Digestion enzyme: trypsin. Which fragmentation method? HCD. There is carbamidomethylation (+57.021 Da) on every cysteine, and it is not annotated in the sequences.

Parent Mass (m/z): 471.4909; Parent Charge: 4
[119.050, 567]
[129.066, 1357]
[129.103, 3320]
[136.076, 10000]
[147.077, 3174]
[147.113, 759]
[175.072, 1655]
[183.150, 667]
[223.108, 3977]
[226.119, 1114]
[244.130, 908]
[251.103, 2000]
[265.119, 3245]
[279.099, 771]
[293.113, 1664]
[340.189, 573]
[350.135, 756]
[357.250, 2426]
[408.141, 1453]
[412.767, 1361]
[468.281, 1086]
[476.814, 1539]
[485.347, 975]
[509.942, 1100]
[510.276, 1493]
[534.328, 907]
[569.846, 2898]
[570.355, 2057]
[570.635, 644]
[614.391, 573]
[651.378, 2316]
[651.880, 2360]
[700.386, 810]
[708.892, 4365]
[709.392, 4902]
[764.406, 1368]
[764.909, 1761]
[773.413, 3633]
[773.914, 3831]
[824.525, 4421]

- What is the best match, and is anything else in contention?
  {"SSYEDYADKPLEKPLK": 0.99}

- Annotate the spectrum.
  129.103: y1-H2O+ | 136.076: imm(Y) | 147.077: a2+ | 147.113: y1+ | 175.072: b2+ | 223.108: SY-CO internal | 244.130: DK internal | 251.103: SY internal | 265.119: YE-CO internal | 279.099: DY internal | 293.113: YE internal | 340.189: PLE internal | 350.135: DYA internal | 357.250: y3+ | 408.141: YED internal | 412.767: y7++ | 468.281: KPLE internal | 476.814: y8++ | 485.347: y4+ | 534.328: y9++ | 569.846: y10++ | 614.391: y5+ | 651.378: y11++ | 651.880: y11++ isotope | 708.892: y12++ | 709.392: y12++ isotope | 764.406: y13-H2O++ | 764.909: y13-H2O++ isotope | 773.413: y13++ | 773.914: y13++ isotope | 824.525: y7+

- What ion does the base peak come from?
  m/z 136.076 is labelled imm(Y), which refers to the immonium ion of tyrosine.

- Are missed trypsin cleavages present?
  Zero.